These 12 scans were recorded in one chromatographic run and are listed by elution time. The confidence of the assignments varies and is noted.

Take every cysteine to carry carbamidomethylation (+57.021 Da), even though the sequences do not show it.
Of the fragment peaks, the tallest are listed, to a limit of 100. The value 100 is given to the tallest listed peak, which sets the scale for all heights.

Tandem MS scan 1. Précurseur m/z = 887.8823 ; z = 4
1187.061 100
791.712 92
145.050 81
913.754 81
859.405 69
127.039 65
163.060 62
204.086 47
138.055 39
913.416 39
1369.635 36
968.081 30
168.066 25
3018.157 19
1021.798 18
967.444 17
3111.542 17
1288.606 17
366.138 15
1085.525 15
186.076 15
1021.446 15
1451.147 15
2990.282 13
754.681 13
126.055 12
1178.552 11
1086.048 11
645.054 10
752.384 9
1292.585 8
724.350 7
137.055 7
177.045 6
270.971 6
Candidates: no confident match

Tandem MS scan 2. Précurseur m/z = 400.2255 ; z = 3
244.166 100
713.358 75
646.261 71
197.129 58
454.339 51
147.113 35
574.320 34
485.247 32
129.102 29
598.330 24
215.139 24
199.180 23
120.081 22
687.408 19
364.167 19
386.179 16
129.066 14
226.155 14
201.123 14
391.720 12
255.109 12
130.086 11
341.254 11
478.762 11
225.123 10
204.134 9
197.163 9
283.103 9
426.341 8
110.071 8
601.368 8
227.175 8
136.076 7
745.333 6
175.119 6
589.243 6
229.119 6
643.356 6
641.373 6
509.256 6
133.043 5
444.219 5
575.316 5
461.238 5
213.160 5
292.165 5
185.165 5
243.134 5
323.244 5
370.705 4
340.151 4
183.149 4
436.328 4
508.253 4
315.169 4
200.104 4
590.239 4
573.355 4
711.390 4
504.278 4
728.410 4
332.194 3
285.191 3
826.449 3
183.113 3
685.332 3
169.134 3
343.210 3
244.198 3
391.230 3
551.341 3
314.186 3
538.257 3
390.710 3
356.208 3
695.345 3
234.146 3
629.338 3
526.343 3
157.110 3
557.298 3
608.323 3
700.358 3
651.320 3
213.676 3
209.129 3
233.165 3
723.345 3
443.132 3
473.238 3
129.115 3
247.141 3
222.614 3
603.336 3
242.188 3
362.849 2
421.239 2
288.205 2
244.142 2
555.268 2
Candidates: no reliable match

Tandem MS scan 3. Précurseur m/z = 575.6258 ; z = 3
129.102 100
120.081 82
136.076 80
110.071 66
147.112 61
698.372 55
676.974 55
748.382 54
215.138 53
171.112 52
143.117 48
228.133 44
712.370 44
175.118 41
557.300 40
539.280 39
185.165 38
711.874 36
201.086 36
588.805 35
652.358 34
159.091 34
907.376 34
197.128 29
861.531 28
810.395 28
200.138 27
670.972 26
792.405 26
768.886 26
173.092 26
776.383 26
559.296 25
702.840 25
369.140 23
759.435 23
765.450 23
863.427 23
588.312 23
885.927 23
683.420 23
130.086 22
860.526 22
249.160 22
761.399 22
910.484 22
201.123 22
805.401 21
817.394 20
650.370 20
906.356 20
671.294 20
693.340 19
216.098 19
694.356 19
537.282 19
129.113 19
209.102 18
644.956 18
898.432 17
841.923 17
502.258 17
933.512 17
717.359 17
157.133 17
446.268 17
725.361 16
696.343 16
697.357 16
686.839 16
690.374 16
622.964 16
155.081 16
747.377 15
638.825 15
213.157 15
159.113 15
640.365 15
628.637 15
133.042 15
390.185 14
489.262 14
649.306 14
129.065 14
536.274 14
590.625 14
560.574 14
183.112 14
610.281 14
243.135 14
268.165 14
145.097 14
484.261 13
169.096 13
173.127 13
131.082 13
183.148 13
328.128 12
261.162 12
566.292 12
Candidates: not identified

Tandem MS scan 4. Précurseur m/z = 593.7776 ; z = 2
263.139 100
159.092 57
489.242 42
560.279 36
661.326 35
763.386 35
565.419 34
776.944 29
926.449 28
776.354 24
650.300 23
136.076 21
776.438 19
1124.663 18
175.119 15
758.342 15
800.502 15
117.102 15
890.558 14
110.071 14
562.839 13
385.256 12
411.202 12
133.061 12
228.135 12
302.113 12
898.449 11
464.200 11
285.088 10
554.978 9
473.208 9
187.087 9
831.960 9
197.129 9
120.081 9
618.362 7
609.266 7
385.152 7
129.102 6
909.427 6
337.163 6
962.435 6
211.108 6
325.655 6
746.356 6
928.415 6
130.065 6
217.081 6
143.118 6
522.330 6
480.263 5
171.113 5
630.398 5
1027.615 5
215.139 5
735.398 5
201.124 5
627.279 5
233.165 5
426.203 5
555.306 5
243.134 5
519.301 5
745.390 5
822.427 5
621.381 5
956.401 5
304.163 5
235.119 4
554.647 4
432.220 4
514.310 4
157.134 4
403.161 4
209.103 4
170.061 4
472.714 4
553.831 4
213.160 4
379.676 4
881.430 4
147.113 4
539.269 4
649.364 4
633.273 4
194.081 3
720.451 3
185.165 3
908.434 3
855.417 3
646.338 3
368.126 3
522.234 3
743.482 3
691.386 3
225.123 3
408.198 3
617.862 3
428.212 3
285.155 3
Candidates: unidentified

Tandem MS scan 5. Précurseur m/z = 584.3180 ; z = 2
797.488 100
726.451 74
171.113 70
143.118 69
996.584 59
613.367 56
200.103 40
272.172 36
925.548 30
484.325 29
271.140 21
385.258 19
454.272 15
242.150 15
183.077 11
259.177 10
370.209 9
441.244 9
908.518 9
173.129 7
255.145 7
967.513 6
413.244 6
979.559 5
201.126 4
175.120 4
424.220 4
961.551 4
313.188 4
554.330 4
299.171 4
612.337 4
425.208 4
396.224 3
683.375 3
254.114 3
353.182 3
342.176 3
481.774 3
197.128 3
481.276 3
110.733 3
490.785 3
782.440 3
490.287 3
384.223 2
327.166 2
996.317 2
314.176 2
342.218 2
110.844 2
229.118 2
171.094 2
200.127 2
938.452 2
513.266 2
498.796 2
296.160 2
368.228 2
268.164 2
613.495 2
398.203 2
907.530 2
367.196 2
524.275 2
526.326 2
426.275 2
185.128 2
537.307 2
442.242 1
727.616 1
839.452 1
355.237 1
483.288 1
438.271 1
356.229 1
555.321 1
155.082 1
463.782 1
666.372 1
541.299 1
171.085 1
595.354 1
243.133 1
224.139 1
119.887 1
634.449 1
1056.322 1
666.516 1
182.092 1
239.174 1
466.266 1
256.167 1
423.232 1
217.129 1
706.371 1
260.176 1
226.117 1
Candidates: unidentified
Some peaks fit a peptide that may have been co-isolated: AVAQALEVIPR (2+), giving 171.113 = b2, 175.120 = y1, 242.150 = b3, 272.172 = y2, 370.209 = b4, 385.258 = y3, 441.244 = b5, 484.325 = y4, 554.330 = b6, 613.367 = y5, 683.375 = b7, 726.451 = y6, 782.440 = b8, 797.488 = y7, 925.548 = y8, 996.584 = y9

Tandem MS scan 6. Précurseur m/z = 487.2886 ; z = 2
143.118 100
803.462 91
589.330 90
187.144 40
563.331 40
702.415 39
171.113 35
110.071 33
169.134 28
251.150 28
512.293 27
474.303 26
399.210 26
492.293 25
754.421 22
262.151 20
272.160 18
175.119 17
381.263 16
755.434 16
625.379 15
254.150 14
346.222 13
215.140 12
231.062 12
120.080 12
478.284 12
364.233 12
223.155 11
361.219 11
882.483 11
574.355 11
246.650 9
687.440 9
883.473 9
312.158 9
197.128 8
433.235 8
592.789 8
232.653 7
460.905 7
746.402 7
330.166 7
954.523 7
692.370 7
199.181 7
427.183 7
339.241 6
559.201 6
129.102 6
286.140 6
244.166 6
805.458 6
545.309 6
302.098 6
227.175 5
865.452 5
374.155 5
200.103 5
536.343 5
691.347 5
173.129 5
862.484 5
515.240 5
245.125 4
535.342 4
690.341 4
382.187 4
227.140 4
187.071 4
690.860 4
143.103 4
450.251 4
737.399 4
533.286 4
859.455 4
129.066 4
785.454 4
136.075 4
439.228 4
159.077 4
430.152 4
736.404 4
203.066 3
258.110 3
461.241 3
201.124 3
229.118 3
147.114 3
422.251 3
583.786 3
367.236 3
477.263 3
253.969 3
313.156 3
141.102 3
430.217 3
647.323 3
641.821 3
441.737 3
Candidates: no peptide assigned

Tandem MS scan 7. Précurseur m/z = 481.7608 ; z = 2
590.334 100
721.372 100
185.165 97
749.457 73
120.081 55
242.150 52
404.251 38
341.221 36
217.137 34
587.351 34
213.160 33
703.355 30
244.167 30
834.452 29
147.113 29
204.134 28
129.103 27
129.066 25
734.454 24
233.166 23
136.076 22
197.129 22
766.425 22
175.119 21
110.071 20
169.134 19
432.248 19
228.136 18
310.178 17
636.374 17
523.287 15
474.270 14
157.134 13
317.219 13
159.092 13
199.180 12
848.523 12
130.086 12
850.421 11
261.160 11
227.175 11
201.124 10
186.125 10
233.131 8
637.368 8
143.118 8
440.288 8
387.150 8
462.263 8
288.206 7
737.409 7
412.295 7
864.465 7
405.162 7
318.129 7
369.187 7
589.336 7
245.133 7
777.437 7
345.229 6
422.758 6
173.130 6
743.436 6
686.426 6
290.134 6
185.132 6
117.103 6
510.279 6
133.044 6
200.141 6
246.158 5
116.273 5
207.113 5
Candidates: no peptide assigned

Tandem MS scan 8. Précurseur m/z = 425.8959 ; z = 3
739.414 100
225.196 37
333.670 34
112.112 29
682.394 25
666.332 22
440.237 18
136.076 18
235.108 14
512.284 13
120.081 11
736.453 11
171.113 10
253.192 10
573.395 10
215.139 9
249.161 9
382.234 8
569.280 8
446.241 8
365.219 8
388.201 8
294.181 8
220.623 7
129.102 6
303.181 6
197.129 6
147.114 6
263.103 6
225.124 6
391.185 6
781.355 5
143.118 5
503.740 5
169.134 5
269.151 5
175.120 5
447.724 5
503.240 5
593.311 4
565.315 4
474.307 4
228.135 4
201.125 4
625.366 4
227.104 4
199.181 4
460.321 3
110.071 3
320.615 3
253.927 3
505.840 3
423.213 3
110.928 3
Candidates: no peptide assigned

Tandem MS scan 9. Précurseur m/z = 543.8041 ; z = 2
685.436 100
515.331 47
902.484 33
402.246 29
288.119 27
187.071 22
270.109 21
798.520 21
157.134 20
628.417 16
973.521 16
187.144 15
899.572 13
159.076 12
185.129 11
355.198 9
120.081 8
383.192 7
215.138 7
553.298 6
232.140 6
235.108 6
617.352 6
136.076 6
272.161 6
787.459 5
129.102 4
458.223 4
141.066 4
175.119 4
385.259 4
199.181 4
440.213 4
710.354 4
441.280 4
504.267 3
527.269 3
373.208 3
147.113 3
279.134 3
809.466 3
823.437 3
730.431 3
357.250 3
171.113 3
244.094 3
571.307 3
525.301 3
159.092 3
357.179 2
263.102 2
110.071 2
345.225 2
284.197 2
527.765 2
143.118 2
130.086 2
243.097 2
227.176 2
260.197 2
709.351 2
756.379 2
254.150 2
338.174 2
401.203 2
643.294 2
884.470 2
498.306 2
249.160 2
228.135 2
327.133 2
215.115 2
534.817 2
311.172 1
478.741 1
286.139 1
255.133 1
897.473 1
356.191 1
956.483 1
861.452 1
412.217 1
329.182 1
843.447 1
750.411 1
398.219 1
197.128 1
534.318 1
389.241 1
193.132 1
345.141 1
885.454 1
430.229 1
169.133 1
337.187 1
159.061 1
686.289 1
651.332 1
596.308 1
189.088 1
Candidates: unidentified
Some peaks fit a peptide that may have been co-isolated: GETLGIIGLGR (2+), giving 175.119 = y1, 187.071 = b2, 232.140 = y2, 288.119 = b3, 345.225 = y3, 401.203 = b4, 402.246 = y4, 458.223 = b5, 515.331 = y5, 571.307 = b6, 628.417 = y6, 685.436 = y7, 798.520 = y8, 899.572 = y9

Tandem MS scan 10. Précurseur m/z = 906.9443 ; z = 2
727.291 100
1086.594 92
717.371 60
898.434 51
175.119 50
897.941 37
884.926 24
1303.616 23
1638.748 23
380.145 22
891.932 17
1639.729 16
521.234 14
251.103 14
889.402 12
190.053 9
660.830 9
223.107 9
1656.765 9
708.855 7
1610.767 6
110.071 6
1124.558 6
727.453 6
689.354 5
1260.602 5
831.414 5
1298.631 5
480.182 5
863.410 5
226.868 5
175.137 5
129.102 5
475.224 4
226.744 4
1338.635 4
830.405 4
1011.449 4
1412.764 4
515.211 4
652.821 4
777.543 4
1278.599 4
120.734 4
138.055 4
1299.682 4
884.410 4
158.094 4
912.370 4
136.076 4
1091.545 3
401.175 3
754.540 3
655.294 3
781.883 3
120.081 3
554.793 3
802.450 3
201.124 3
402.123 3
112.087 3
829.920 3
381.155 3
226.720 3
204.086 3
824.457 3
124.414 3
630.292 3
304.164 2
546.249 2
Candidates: not identified

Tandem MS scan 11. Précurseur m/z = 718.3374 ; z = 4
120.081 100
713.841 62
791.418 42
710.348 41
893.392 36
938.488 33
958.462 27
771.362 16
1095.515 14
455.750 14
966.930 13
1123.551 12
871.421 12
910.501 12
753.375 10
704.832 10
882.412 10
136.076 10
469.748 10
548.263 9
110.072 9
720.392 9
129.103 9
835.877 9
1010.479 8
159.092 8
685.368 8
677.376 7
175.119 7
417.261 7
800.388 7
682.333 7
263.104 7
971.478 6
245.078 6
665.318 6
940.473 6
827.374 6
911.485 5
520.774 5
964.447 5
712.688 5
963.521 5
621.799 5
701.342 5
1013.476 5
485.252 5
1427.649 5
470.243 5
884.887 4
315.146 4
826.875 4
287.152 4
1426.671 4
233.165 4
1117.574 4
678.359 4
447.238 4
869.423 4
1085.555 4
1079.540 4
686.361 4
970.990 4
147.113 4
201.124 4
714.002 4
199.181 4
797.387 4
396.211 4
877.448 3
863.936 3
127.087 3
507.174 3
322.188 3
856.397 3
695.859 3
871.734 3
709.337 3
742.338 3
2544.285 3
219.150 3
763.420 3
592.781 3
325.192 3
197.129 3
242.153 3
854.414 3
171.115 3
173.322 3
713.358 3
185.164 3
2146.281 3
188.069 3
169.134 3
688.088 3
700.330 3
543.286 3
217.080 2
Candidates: no confident match

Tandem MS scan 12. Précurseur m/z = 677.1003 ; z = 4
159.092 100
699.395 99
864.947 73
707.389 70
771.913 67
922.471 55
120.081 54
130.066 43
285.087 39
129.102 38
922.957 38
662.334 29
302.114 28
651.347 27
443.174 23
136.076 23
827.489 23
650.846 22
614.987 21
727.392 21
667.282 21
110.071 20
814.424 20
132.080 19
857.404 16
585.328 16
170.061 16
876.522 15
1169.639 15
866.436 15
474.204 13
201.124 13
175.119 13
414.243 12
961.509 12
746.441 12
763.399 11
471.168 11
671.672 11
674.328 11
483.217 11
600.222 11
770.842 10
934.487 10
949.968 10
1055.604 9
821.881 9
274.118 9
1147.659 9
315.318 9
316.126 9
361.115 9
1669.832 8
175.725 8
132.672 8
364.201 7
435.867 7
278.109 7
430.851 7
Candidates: no confident match

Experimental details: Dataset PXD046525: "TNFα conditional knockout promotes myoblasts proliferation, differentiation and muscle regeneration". The sample analysed here came from Mus musculus. The sample: material: primary myoblasts; genotype: floxed control (Tnf flox); time: 2 days differentiation; extract: cytoplasmic protein fraction. Proteolysis was carried out with trypsin. MS/MS on Orbitrap Exploris 480, fragmentation by HCD.